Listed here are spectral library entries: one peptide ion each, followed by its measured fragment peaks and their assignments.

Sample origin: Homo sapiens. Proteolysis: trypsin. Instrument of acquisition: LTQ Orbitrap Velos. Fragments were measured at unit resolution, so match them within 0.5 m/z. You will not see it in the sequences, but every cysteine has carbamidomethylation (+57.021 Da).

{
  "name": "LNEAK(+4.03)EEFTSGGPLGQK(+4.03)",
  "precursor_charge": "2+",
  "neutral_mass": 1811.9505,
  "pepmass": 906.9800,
  "ions": [[312.19, 19], [341.15, 22], [357.12, 18, "b3+"], [381.19, 20], [383.13, 16], [411.16, 26, "b4-NH3+"], [425.22, 16], [426.18, 25], [428.18, 22, "b4+"], [454.22, 40], [475.19, 22], [476.19, 24], [546.26, 44, "y5+"], [547.24, 36], [548.23, 34], [554.29, 27], [571.30, 37], [572.32, 59], [573.32, 68], [622.33, 67], [629.28, 44], [646.29, 60], [647.30, 66], [659.29, 65], [660.35, 59, "y7+"], [693.41, 58, "y13++"], [720.40, 55], [721.40, 130], [728.68, 87, "y14++"], [736.39, 56], [742.33, 73], [747.41, 73, "y8+"], [760.34, 107], [792.57, 55], [793.48, 75, "y15++"], [823.41, 131], [862.40, 156], [870.36, 113], [871.38, 153], [888.37, 1000], [889.38, 701], [890.47, 149], [897.09, 173], [947.45, 16, "b8-H2O+"], [965.38, 32, "b8+"], [994.46, 18], [995.47, 90, "y10+"], [996.50, 20, "y10+ iso1"], [1066.46, 36, "b9+"], [1067.48, 19, "b9+ iso1"], [1124.48, 92, "y11+"], [1125.45, 27, "y11+ iso1"], [1153.59, 17, "b10+"], [1210.51, 16, "b11+"], [1235.53, 25, "y12-H2O+"], [1236.55, 22], [1252.51, 21], [1253.50, 134, "y12+"], [1254.48, 41, "y12+ iso1"], [1257.49, 20], [1259.45, 28], [1385.68, 41, "y13+"], [1456.72, 16], [1477.57, 20]]
}
P(correct): 0.99

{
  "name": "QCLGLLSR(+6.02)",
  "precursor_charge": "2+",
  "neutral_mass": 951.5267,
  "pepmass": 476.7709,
  "ions": [[175.05, 11], [185.02, 19], [232.06, 20], [260.12, 13], [268.12, 63, "y2+"], [272.03, 17], [289.05, 15], [345.17, 20], [361.18, 15], [377.17, 21], [381.21, 133, "y3+"], [385.10, 27, "b3-NH3+"], [391.29, 114], [405.29, 30], [418.21, 33], [442.12, 75, "b4-NH3+"], [448.20, 56], [458.25, 94], [459.20, 158, "b4+"], [460.17, 22, "b4+ iso1"], [467.68, 1000, "p-H2O++"], [468.76, 22], [494.18, 23, "y4+"], [527.11, 32], [534.14, 15], [547.19, 27], [551.29, 73, "y5+"], [552.34, 12, "y5+ iso1"], [555.12, 105, "b5-NH3+"], [584.49, 13], [601.44, 14], [607.33, 20], [608.41, 18], [618.26, 18], [664.36, 48, "y6+"], [668.27, 36, "b6-NH3+"], [701.32, 13], [710.23, 10], [720.26, 22], [721.24, 11], [767.25, 77], [768.23, 31], [781.30, 39], [782.31, 18], [854.27, 51], [855.25, 22], [864.24, 15]]
}
P(correct): 0.99

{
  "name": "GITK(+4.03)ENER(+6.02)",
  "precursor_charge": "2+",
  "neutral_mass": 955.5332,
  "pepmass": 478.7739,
  "ions": [[143.10, 47, "a2+"], [151.13, 48], [164.11, 22, "y1-NH3+"], [171.09, 26, "b2+"], [175.14, 17], [181.05, 84, "y1+"], [186.00, 35], [187.04, 28], [200.06, 18], [201.15, 39], [214.10, 16], [215.03, 46], [216.08, 16], [228.11, 47], [229.04, 50], [230.18, 33], [232.18, 18], [233.10, 23], [234.17, 52], [235.17, 20], [238.12, 14], [244.14, 15], [246.18, 30], [248.10, 18], [250.13, 84], [251.17, 56], [264.15, 101], [266.08, 55], [277.25, 57], [278.22, 68], [328.22, 114], [329.21, 45], [333.17, 45], [342.96, 46], [363.22, 108], [364.22, 55], [365.08, 47], [384.89, 97, "y6-H2O++"], [393.71, 531, "y6++"], [400.38, 70], [443.19, 122], [444.28, 91], [455.83, 155], [460.30, 529], [461.23, 1000], [462.25, 518], [469.50, 443, "p-H2O++"], [470.26, 263], [533.33, 26, "b5+"], [535.24, 21, "y4-H2O+"], [553.19, 262, "y4+"], [554.21, 53, "y4+ iso1"], [647.80, 25], [648.41, 17], [684.31, 16], [685.30, 81, "y5+"], [686.39, 26, "y5+ iso1"], [768.43, 15], [769.66, 20], [776.40, 22, "b7+"], [777.40, 29], [785.48, 29], [786.37, 130, "y6+"], [787.47, 71, "y6+ iso1"]]
}
P(correct): 0.99